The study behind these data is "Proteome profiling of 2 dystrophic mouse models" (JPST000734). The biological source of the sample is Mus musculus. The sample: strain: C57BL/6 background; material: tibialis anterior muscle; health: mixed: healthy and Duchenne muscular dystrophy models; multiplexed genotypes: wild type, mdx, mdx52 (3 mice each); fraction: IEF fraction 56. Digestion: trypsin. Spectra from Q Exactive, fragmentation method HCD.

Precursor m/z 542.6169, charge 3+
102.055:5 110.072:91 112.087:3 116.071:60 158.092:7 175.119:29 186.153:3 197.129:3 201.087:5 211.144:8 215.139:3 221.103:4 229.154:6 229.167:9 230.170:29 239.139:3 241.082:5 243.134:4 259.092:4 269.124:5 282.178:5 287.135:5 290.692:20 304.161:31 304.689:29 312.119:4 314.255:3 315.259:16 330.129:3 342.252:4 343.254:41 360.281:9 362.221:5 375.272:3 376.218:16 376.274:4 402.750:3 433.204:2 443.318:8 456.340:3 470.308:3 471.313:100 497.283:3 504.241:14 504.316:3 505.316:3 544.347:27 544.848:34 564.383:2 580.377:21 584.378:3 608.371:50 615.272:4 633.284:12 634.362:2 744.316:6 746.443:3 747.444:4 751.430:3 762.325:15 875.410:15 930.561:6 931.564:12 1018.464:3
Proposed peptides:
- (+229.16)-IQHE(+14.02)LEEAEER | 0.45
- (+229.16)-LQHE(+14.02)LEEAEER | 0.45
The I/L forms fit the peaks equally well.
Observed mass: 1624.829 Da
Ion assignments for the first candidate: 102.055 is E immonium; 110.072 is H immonium; 112.087 is R-NH3 immonium; 158.092 is y1-NH3; 175.119 is y1; 201.087 is internal EA; 215.139 is internal LE-CO; 230.170 is cleaved tag; 241.082 is internal EE-H2O; 243.134 is internal LE; 259.092 is internal EE; 287.135 is y2-NH3; 304.161 is y2; 304.689 is b3++; 312.119 is internal EEA-H2O; 315.259 is a1; 330.129 is internal EEA; 343.254 is b1; 376.218 is b4++; 433.204 is y3; 443.318 is a2; 471.313 is b2; 497.283 is b6++; 504.241 is y4; 580.377 is a3; 608.371 is b3; 615.272 is y5-H2O; 633.284 is y5; 744.316 is y6-H2O; 751.430 is b4; 762.325 is y6; 875.410 is y7; 1018.464 is y8